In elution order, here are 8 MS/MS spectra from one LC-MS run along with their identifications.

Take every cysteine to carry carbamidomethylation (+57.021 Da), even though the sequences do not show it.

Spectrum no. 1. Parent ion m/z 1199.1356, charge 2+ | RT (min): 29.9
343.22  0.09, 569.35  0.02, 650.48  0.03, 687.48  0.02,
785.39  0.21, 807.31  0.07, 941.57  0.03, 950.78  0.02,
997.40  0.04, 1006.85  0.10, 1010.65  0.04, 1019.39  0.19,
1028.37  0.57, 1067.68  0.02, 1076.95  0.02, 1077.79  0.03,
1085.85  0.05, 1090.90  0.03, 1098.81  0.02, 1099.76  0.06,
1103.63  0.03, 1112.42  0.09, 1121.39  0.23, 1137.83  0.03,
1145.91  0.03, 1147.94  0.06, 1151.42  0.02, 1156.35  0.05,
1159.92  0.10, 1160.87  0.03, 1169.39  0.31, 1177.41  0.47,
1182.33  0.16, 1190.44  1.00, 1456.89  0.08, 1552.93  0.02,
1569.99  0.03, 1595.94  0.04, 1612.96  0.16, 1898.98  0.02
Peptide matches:
* ARDPETDRPRPTLIEAIQYR	probable
Error: +0.2 ppm
Identified fragments:
343.22  0.09 b3, 569.35  0.02 b5, 650.48  0.03 y5, 687.48  0.02 unknown,
785.39  0.21 b7, 807.31  0.07 y13++, 941.57  0.03 b8, 950.78  0.02 unknown,
997.40  0.04 unknown, 1006.85  0.10 unknown, 1010.65  0.04 a9, 1019.39  0.19 y17-H2O++,
1028.37  0.57 y17++, 1067.68  0.02 unknown, 1076.95  0.02 unknown, 1077.79  0.03 unknown,
1085.85  0.05 y18++, 1090.90  0.03 unknown, 1098.81  0.02 unknown, 1099.76  0.06 unknown,
1103.63  0.03 unknown, 1112.42  0.09 b19++, 1121.39  0.23 unknown, 1137.83  0.03 unknown,
1145.91  0.03 unknown, 1147.94  0.06 unknown, 1151.42  0.02 unknown, 1156.35  0.05 unknown,
1159.92  0.10 unknown, 1160.87  0.03 unknown, 1169.39  0.31 unknown, 1177.41  0.47 unknown,
1182.33  0.16 unknown, 1190.44  1.00 prec-H2O++, 1456.89  0.08 y12, 1552.93  0.02 unknown,
1569.99  0.03 unknown, 1595.94  0.04 y13-NH3, 1612.96  0.16 y13, 1898.98  0.02 unknown

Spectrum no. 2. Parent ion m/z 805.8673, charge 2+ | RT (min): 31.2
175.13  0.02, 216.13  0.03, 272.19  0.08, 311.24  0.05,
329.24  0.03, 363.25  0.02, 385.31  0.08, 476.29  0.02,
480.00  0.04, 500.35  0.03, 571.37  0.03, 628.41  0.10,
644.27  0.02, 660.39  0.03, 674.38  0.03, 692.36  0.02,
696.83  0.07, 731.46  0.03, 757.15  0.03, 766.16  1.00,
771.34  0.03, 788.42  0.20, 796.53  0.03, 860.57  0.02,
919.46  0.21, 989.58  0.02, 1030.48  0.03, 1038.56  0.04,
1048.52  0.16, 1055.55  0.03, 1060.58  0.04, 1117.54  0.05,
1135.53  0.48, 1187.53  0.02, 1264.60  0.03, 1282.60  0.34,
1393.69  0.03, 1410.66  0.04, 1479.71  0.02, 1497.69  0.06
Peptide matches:
* ISQFSEMCGADIPR	secure
Error: -1.7 ppm
Identified fragments:
175.13  0.02 y1, 216.13  0.03 unknown, 272.19  0.08 y2, 311.24  0.05 b3-H2O,
329.24  0.03 b3, 363.25  0.02 unknown, 385.31  0.08 y3, 476.29  0.02 b4,
480.00  0.04 unknown, 500.35  0.03 y4, 571.37  0.03 y5, 628.41  0.10 y6,
644.27  0.02 unknown, 660.39  0.03 unknown, 674.38  0.03 b6-H2O, 692.36  0.02 b6,
696.83  0.07 y12-H2O++, 731.46  0.03 unknown, 757.15  0.03 unknown, 766.16  1.00 unknown,
771.34  0.03 y7-NH3, 788.42  0.20 y7, 796.53  0.03 unknown, 860.57  0.02 unknown,
919.46  0.21 y8, 989.58  0.02 unknown, 1030.48  0.03 y9-H2O, 1038.56  0.04 unknown,
1048.52  0.16 y9, 1055.55  0.03 unknown, 1060.58  0.04 unknown, 1117.54  0.05 y10-H2O,
1135.53  0.48 y10, 1187.53  0.02 unknown, 1264.60  0.03 y11-H2O, 1282.60  0.34 y11,
1393.69  0.03 y12-NH3, 1410.66  0.04 y12, 1479.71  0.02 y13-H2O, 1497.69  0.06 y13

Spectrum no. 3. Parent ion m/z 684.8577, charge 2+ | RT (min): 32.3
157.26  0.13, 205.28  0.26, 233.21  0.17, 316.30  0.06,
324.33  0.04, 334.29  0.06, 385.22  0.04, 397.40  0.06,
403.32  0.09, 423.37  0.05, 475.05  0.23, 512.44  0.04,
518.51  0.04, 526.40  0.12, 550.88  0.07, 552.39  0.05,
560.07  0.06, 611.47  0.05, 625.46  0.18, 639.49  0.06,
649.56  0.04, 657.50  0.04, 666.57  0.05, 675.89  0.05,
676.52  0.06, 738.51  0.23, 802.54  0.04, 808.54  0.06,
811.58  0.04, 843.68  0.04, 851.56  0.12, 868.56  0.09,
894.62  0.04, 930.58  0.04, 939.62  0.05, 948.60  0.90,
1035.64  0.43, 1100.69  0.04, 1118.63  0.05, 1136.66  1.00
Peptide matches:
* TMTSPILVESYK	secure
Error: +0.1 ppm
Identified fragments:
157.26  0.13 unknown, 205.28  0.26 a2, 233.21  0.17 b2, 316.30  0.06 b3-H2O,
324.33  0.04 unknown, 334.29  0.06 b3, 385.22  0.04 unknown, 397.40  0.06 y3,
403.32  0.09 b4-H2O, 423.37  0.05 unknown, 475.05  0.23 y8++, 512.44  0.04 unknown,
518.51  0.04 unknown, 526.40  0.12 y4, 550.88  0.07 unknown, 552.39  0.05 unknown,
560.07  0.06 unknown, 611.47  0.05 unknown, 625.46  0.18 y5, 639.49  0.06 unknown,
649.56  0.04 unknown, 657.50  0.04 unknown, 666.57  0.05 unknown, 675.89  0.05 prec-H2O++,
676.52  0.06 unknown, 738.51  0.23 y6, 802.54  0.04 unknown, 808.54  0.06 unknown,
811.58  0.04 unknown, 843.68  0.04 b8, 851.56  0.12 y7, 868.56  0.09 unknown,
894.62  0.04 unknown, 930.58  0.04 y8-H2O, 939.62  0.05 unknown, 948.60  0.90 y8,
1035.64  0.43 y9, 1100.69  0.04 unknown, 1118.63  0.05 y10-H2O, 1136.66  1.00 y10

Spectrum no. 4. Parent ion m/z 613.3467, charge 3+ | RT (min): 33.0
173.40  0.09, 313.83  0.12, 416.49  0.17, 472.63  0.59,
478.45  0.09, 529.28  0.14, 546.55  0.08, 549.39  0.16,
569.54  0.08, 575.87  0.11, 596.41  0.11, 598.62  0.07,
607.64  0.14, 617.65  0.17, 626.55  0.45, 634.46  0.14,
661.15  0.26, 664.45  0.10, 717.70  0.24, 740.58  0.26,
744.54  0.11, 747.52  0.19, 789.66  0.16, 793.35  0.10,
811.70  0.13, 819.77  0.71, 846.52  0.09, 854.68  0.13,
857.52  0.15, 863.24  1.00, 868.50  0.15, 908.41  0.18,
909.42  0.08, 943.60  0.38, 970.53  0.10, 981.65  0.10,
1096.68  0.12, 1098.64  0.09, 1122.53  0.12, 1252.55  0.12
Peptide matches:
* LSGFLSHDLKNPLAVAR	secure
Error: -1.5 ppm
Identified fragments:
173.40  0.09 y3++ or a2, 313.83  0.12 y6++, 416.49  0.17 y4, 472.63  0.59 unknown,
478.45  0.09 unknown, 529.28  0.14 y5, 546.55  0.08 unknown, 549.39  0.16 unknown,
569.54  0.08 unknown, 575.87  0.11 y16+++, 596.41  0.11 unknown, 598.62  0.07 unknown,
607.64  0.14 unknown, 617.65  0.17 y11++, 626.55  0.45 y6, 634.46  0.14 unknown,
661.15  0.26 y12++, 664.45  0.10 unknown, 717.70  0.24 y13++, 740.58  0.26 y7,
744.54  0.11 unknown, 747.52  0.19 b14++, 789.66  0.16 unknown, 793.35  0.10 unknown,
811.70  0.13 unknown, 819.77  0.71 y15++, 846.52  0.09 unknown, 854.68  0.13 unknown,
857.52  0.15 b8, 863.24  1.00 y16++, 868.50  0.15 y8, 908.41  0.18 unknown,
909.42  0.08 unknown, 943.60  0.38 unknown, 970.53  0.10 b9, 981.65  0.10 y9,
1096.68  0.12 y10, 1098.64  0.09 b10, 1122.53  0.12 unknown, 1252.55  0.12 unknown

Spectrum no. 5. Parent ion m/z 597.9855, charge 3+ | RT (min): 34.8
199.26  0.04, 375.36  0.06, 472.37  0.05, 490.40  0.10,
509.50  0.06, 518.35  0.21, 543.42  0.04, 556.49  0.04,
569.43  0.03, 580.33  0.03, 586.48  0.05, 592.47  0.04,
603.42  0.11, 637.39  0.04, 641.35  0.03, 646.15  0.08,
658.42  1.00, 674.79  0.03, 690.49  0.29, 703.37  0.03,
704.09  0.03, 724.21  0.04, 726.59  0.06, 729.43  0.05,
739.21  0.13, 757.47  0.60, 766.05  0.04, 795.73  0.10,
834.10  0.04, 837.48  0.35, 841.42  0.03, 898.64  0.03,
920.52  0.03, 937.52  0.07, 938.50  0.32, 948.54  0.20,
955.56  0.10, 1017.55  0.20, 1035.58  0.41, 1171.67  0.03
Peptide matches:
* RAMIADVPTFSIDTVR	secure
Error: -0.1 ppm
Identified fragments:
199.26  0.04 unknown, 375.36  0.06 y3, 472.37  0.05 unknown, 490.40  0.10 y4,
509.50  0.06 y9-H2O++, 518.35  0.21 y9++, 543.42  0.04 b5, 556.49  0.04 unknown,
569.43  0.03 unknown, 580.33  0.03 unknown, 586.48  0.05 unknown, 592.47  0.04 unknown,
603.42  0.11 y5, 637.39  0.04 unknown, 641.35  0.03 b6-NH3, 646.15  0.08 unknown,
658.42  1.00 b6, 674.79  0.03 unknown, 690.49  0.29 y6, 703.37  0.03 unknown,
704.09  0.03 unknown, 724.21  0.04 unknown, 726.59  0.06 unknown, 729.43  0.05 unknown,
739.21  0.13 unknown, 757.47  0.60 b7, 766.05  0.04 unknown, 795.73  0.10 unknown,
834.10  0.04 unknown, 837.48  0.35 y7, 841.42  0.03 unknown, 898.64  0.03 unknown,
920.52  0.03 y8-H2O, 937.52  0.07 b9-H2O, 938.50  0.32 y8, 948.54  0.20 unknown,
955.56  0.10 b9, 1017.55  0.20 y9-H2O, 1035.58  0.41 y9, 1171.67  0.03 b11-H2O

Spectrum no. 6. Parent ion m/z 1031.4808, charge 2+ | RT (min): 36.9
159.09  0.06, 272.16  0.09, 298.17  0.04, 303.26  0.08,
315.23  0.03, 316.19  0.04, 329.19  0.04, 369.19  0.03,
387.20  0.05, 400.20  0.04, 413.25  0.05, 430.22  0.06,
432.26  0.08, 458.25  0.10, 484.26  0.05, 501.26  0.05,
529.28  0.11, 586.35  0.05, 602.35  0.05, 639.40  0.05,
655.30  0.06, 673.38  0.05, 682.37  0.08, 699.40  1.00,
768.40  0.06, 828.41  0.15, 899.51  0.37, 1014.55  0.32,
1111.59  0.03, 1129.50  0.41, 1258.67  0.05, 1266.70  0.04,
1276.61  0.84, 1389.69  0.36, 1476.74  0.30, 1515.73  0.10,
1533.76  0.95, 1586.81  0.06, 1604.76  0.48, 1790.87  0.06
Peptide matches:
* AAEWAGSLFDDAEPGIEGAR	secure
Error: +1.5 ppm
Identified fragments:
159.09  0.06 immonium W, 272.16  0.09 b3, 298.17  0.04 unknown, 303.26  0.08 y3,
315.23  0.03 unknown, 316.19  0.04 unknown, 329.19  0.04 unknown, 369.19  0.03 unknown,
387.20  0.05 unknown, 400.20  0.04 unknown, 413.25  0.05 unknown, 430.22  0.06 a4,
432.26  0.08 y4, 458.25  0.10 b4, 484.26  0.05 unknown, 501.26  0.05 a5,
529.28  0.11 b5, 586.35  0.05 b6, 602.35  0.05 y6, 639.40  0.05 unknown,
655.30  0.06 b7-H2O, 673.38  0.05 b7, 682.37  0.08 y7-NH3, 699.40  1.00 y7,
768.40  0.06 b8-H2O, 828.41  0.15 y8, 899.51  0.37 y9, 1014.55  0.32 y10,
1111.59  0.03 y11-H2O, 1129.50  0.41 y11, 1258.67  0.05 y12-H2O, 1266.70  0.04 unknown,
1276.61  0.84 y12, 1389.69  0.36 y13, 1476.74  0.30 y14, 1515.73  0.10 y15-H2O,
1533.76  0.95 y15, 1586.81  0.06 y16-H2O, 1604.76  0.48 y16, 1790.87  0.06 y17

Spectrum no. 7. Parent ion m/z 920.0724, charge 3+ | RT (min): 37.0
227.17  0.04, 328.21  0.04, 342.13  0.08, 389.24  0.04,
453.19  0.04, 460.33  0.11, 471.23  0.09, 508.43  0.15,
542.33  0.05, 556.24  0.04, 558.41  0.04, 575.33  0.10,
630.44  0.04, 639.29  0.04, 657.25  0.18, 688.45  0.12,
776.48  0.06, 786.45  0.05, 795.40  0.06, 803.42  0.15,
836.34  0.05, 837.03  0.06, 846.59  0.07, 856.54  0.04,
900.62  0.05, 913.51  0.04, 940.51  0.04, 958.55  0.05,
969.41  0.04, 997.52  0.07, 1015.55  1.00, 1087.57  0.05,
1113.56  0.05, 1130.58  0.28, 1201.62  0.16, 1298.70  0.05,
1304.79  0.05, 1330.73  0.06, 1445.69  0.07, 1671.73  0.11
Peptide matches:
* TAVSMFSAYEPEDDADPEDLDATLR	probable
Error: -0.3 ppm
Identified fragments:
227.17  0.04 unknown, 328.21  0.04 unknown, 342.13  0.08 unknown, 389.24  0.04 y3,
453.19  0.04 unknown, 460.33  0.11 y4, 471.23  0.09 unknown, 508.43  0.15 unknown,
542.33  0.05 unknown, 556.24  0.04 unknown, 558.41  0.04 y5-NH3, 575.33  0.10 y5,
630.44  0.04 unknown, 639.29  0.04 unknown, 657.25  0.18 unknown, 688.45  0.12 y6,
776.48  0.06 unknown, 786.45  0.05 y7-NH3, 795.40  0.06 b8, 803.42  0.15 y7,
836.34  0.05 y15++, 837.03  0.06 unknown, 846.59  0.07 unknown, 856.54  0.04 b16-H2O++,
900.62  0.05 unknown, 913.51  0.04 unknown, 940.51  0.04 b9-H2O, 958.55  0.05 b9,
969.41  0.04 b18-H2O++, 997.52  0.07 unknown, 1015.55  1.00 unknown, 1087.57  0.05 b10,
1113.56  0.05 unknown, 1130.58  0.28 unknown, 1201.62  0.16 unknown, 1298.70  0.05 unknown,
1304.79  0.05 unknown, 1330.73  0.06 y12, 1445.69  0.07 y13, 1671.73  0.11 y15

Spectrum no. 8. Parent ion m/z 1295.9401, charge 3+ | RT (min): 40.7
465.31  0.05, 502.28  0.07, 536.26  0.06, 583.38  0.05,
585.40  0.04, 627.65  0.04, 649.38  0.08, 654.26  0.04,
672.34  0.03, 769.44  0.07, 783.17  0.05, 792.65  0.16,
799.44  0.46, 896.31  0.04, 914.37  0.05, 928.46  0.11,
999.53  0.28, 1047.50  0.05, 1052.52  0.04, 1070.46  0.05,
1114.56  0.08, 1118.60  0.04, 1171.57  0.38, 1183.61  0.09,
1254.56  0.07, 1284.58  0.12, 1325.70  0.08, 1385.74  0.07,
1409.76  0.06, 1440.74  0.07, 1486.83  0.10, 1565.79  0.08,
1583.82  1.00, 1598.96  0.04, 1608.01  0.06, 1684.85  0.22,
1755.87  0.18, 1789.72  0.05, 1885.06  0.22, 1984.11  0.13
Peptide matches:
* GIVGDDDPDDALAADYDALVEATPTTLGDAEPGFSHVR	secure
Error: +3.1 ppm
Identified fragments:
465.31  0.05 unknown, 502.28  0.07 unknown, 536.26  0.06 unknown, 583.38  0.05 unknown,
585.40  0.04 unknown, 627.65  0.04 unknown, 649.38  0.08 unknown, 654.26  0.04 b7-H2O,
672.34  0.03 b7, 769.44  0.07 b8, 783.17  0.05 unknown, 792.65  0.16 y15++,
799.44  0.46 y7, 896.31  0.04 unknown, 914.37  0.05 unknown, 928.46  0.11 y8,
999.53  0.28 y9, 1047.50  0.05 unknown, 1052.52  0.04 b11-H2O, 1070.46  0.05 b11,
1114.56  0.08 y10, 1118.60  0.04 unknown, 1171.57  0.38 y11, 1183.61  0.09 b12,
1254.56  0.07 b13, 1284.58  0.12 y12, 1325.70  0.08 b14, 1385.74  0.07 y13,
1409.76  0.06 unknown, 1440.74  0.07 b15, 1486.83  0.10 y14, 1565.79  0.08 y15-H2O,
1583.82  1.00 y15, 1598.96  0.04 y31-H2O++, 1608.01  0.06 y31++, 1684.85  0.22 y16,
1755.87  0.18 y17, 1789.72  0.05 b18, 1885.06  0.22 y18, 1984.11  0.13 y19

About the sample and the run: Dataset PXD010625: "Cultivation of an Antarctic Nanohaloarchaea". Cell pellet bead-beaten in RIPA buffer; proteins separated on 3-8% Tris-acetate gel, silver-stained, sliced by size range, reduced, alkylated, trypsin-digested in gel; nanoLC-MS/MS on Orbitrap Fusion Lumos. Conditions of this sample: run type: fraction series; organism: Candidatus Nanohaloarchaeum antarcticus with Halorubrum lacusprofundi (enrichment co-culture); material: cells (whole cell protein extract); extract: SDS-PAGE gel slice, in-gel trypsin digest; fraction: gel slice below 52 kDa. Digestion of the proteins employed trypsin. The instrument was Orbitrap Fusion Lumos. Expect fragment mass errors of up to 0.5 m/z.